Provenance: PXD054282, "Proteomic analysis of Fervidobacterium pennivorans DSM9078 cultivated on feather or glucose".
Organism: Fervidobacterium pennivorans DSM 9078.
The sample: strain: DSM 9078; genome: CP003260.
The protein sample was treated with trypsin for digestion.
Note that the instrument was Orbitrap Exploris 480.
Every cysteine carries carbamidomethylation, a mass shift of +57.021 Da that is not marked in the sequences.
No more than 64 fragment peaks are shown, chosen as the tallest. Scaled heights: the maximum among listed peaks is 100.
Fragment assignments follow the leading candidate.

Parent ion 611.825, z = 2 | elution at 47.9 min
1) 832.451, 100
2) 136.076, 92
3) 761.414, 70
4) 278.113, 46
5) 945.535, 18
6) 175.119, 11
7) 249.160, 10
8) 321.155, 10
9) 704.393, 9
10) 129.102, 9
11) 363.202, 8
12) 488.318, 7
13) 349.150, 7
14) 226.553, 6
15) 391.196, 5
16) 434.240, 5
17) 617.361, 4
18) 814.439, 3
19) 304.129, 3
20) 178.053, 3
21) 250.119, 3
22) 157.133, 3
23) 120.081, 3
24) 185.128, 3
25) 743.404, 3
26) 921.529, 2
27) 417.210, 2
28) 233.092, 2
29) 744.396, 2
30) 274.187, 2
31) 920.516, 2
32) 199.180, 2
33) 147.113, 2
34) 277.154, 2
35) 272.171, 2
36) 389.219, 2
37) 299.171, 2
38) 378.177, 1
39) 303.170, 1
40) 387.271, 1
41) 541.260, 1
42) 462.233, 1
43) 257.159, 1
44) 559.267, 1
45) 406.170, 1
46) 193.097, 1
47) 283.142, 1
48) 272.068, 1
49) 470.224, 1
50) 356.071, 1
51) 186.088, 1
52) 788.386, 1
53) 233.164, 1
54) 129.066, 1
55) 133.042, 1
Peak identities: 175.119 [y1 +R]; 274.187 [y2 +V]; 387.271 [y3 +L]; 488.318 [y4 +T]; 617.361 [y5 +E]; 704.393 [y6 +S]; 761.414 [y7 +G]; 832.451 [y8 +A]; 945.535 [y9 +I]; 278.113 [b3 +GGY]; 391.196 [b4 +I]; 462.233 [b5 +A]; 257.159 [y2-NH3]; 743.404 [y7-H2O]; 814.439 [y8-H2O]; 250.119 [a3]; 363.202 [a4]; 434.240 [a5]; 129.066 [int AG]; 157.133 [int IA-CO]; 185.128 [int IA]; 249.160 [int YI-CO]; 277.154 [int YI]; 136.076 [imm. Y]
Plausible peptides:
#1 GGYIAGSETLVR - 99%
Mods: none; Intensity explained: 84%; Bonds covered: 9 of 11; Protein's organism: Fervidobacterium pennivorans; Residues the ladder does not order: G1-Y3